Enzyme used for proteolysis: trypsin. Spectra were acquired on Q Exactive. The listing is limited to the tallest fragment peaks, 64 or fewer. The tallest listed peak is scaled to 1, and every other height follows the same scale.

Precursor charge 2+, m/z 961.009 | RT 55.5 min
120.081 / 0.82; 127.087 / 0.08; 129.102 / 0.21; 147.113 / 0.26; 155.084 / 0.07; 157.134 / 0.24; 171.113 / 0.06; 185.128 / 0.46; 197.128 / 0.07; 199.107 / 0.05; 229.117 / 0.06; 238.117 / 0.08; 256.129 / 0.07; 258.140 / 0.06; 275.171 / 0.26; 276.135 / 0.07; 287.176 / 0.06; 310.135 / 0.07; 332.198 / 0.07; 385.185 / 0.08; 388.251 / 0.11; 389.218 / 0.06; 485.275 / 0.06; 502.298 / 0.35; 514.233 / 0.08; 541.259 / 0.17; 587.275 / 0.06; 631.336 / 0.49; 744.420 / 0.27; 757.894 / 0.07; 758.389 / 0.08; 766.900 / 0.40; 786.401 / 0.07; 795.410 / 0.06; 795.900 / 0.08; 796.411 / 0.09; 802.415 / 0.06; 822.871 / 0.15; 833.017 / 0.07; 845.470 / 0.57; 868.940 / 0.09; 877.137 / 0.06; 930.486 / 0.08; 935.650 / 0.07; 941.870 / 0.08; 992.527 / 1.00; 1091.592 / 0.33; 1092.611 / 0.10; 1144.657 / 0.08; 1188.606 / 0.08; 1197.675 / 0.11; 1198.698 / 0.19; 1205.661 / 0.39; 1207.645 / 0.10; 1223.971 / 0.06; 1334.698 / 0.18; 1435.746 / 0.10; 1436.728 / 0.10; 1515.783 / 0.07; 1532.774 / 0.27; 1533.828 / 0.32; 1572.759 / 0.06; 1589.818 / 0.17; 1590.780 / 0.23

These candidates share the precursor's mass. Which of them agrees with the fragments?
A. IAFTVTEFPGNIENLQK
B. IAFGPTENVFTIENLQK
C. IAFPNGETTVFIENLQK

B
Matched ions (b and y): 11 for A, 20 for B and 12 for C.

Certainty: 0.99
Interpreted peaks: y1 (147.113), y2 (275.171), y3 (388.251), y4 (502.298), y5 (631.336), y6 (744.420), y7 (845.470), y8 (992.527), y9 (1091.592), y10 (1205.661), y11 (1334.698), y12 (1435.746), y13 (1532.774), y13^2 (766.900), y14 (1589.818), y14^2 (795.410), y15^2 (868.940), b2 (185.128), b3 (332.198), b4 (389.218), y1-H2O (129.102), y2-NH3 (258.140), y4-NH3 (485.275), y10-NH3 (1188.606), y13-NH3 (1515.783), y13-H2O^2 (757.894), y13-NH3^2 (758.389), y14-NH3 (1572.759), y14-H2O^2 (786.401), a2 (157.134), internal-PT-CO (171.113), internal-PT (199.107), internal-GPT-H2O (238.117), internal-GPT (256.129), internal-AFG (276.135), internal-PTENV (541.259), imm. F (120.081)